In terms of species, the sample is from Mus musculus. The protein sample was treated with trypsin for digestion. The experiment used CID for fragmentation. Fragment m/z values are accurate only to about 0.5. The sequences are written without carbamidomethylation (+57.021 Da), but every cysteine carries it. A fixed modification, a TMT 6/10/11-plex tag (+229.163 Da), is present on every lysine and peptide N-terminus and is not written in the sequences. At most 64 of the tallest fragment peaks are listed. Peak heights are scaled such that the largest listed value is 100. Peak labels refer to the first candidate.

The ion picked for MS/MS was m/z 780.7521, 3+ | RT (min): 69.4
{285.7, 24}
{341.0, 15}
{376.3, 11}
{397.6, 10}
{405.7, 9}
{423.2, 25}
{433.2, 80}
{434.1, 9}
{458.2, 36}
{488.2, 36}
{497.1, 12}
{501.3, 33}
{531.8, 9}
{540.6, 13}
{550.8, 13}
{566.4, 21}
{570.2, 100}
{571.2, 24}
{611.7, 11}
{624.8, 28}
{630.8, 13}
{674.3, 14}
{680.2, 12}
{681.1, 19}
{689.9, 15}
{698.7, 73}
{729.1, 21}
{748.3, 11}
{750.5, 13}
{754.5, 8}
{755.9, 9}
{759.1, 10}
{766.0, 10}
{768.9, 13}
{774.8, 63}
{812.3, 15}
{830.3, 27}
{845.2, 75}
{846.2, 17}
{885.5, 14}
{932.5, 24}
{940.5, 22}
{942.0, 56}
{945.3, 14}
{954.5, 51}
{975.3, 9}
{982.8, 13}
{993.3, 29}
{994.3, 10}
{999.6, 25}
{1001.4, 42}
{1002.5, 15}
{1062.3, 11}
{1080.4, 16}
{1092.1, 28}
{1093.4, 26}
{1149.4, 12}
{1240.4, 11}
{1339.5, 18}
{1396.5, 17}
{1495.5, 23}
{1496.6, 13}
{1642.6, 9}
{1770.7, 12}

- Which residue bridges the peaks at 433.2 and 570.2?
  The residue mass of histidine (H) is 137.1, which matches the gap of 137.0.

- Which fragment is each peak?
  y3++ 285.7 | y5++ 423.2 | y2 433.2 | y2 iso1 434.1 | b2 458.2 | b7++ 497.1 | y7++ 501.3 | b8-H2O++ or y12-H2O+++ 531.8 | b8++ 540.6 | y8++ 550.8 | y3 570.2 | b9-H2O++ 611.7 | y9++ 630.8 | y10++ 674.3 | y4-H2O 680.2 | y4-NH3 681.1 | b11-H2O++ 689.9 | b11++ 698.7 | b5 729.1 | b12++ 748.3 | y11++ 755.9 | p-H2O+++ 774.8 | b6-H2O 812.3 | b6 830.3 | y5 845.2 | y5 iso1 846.2 | y15++ 942.0 | b15-H2O++ 945.3 | b15++ 954.5 | b7-H2O 975.3 | b16++ 982.8 | b7 993.3 | b7 iso1 994.3 | y16++ 999.6 | y7 1001.4 | y7 iso1 1002.5 | b8 1080.4 | b9 1240.4 | b10 1339.5 | b11 1396.5 | b12 1495.5 | b12 iso1 1496.6 | b13 1642.6 | b14 1770.7

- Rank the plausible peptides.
  * IDLGTTYSCVGVFQHGK [99%]

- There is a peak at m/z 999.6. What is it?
  The ion y16++ gives the peak at m/z 999.6; it corresponds to the last 16 residues (DLGTTYSCVGVFQHGK), charge 2+.